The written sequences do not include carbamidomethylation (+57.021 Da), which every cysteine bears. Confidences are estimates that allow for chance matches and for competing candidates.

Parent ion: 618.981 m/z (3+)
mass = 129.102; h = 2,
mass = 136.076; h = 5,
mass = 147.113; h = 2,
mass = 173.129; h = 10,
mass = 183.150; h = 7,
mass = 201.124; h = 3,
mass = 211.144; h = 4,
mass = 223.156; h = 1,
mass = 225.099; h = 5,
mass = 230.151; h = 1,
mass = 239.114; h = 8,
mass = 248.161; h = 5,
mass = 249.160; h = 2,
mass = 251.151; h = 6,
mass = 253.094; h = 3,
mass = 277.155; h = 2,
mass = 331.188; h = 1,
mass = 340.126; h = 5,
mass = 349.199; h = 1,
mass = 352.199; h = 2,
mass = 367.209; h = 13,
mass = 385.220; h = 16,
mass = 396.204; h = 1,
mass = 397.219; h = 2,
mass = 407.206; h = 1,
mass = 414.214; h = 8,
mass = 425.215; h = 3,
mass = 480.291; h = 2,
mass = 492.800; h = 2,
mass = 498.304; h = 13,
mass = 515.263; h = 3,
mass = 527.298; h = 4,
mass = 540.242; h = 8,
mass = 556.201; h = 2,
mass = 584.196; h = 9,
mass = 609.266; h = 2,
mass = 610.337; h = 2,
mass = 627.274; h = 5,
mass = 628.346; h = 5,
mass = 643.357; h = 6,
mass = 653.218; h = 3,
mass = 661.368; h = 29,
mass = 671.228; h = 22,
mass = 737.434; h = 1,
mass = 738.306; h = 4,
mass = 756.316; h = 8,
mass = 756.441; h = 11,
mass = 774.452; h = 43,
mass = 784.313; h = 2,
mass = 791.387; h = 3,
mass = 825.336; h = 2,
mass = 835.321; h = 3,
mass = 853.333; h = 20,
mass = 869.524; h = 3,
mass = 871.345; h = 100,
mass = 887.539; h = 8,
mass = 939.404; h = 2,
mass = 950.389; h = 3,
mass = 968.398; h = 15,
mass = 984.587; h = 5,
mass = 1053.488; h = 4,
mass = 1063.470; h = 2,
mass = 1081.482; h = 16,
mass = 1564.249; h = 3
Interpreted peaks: 129.102 (y1-H2O); 136.076 (imm Y); 147.113 (y1); 173.129 (a2); 183.150 (int. PL-CO); 201.124 (b2); 211.144 (int. PL); 223.156 (int. LH-CO); 225.099 (int. SH); 230.151 (y2-H2O); 239.114 (int. HT); 248.161 (y2); 249.160 (int. LY-CO); 251.151 (int. LH); 253.094 (int. HD); 277.155 (int. LY); 331.188 (y5++); 340.126 (int. SHD); 352.199 (int. LHT); 367.209 (y3-H2O); 385.220 (y3); 397.219 (a4); 407.206 (b4-H2O); 414.214 (int. YLH); 425.215 (b4); 480.291 (y4-H2O); 492.800 (y8++); 498.304 (y4); 515.263 (int. YLHT); 527.298 (int. LYLH); 540.242 (b5); 609.266 (b6-H2O); 627.274 (b6); 643.357 (y5-H2O); 661.368 (y5); 737.434 (int. PLLYLH); 738.306 (b7-H2O); 756.316 (b7); 756.441 (y6-H2O); 774.452 (y6); 853.333 (b8-H2O); 869.524 (y7-H2O); 871.345 (b8); 887.539 (y7); 950.389 (b9-H2O); 968.398 (b9); 984.587 (y8); 1053.488 (a10); 1063.470 (b10-H2O); 1081.482 (b10)
Match: SLSHDSEDPLLYLHTK (almost certain)
Modifications: none; Molecular formula: C82H127N21O28; Theoretical neutral mass: 1853.9159 Da; Explained intensity: 88%; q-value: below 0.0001; From protein: Chaperone protein HtpG (htpG, A0AAE6M825); Residues: 264-279; Residues the ladder does not order: S1-L2, S3-H4

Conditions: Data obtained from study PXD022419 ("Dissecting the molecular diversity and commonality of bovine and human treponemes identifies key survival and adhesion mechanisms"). Experimental condition: organism: Treponema phagedenis; material: cell pellet. Protease used: trypsin. The instrument in this experiment was Q Exactive.